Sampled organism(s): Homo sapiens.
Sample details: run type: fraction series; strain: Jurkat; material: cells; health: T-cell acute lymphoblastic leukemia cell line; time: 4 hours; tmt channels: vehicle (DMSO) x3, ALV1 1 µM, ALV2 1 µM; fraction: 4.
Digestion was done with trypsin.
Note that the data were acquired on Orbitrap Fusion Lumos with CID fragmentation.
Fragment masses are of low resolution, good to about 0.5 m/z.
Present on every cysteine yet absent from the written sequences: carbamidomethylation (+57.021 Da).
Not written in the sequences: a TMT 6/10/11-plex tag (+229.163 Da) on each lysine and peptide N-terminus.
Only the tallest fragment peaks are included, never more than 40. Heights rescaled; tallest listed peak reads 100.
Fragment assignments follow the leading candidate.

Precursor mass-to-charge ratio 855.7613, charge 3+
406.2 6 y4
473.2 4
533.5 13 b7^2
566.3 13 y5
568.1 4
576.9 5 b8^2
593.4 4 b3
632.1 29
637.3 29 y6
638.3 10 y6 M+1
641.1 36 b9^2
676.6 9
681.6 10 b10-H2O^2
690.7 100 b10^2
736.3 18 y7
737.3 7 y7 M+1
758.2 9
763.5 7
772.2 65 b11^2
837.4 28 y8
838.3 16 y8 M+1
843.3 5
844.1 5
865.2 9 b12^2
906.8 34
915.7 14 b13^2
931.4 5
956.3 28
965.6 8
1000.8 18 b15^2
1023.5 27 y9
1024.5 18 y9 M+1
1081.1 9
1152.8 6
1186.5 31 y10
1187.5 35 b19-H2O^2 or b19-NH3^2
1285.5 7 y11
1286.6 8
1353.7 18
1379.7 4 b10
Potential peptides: {"ILHQTQDSQVYWTVACGSSR": 0.99}
Modifications: only the fixed ones | Formula: C108[13C]4H174N31[15N]O35S | Monoisotopic mass: 2564.2645 Da | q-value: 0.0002 | Measured neutral mass: 2564.262 Da | Residues whose order the peaks leave open: I1-H3, Q4-D7, G17-R20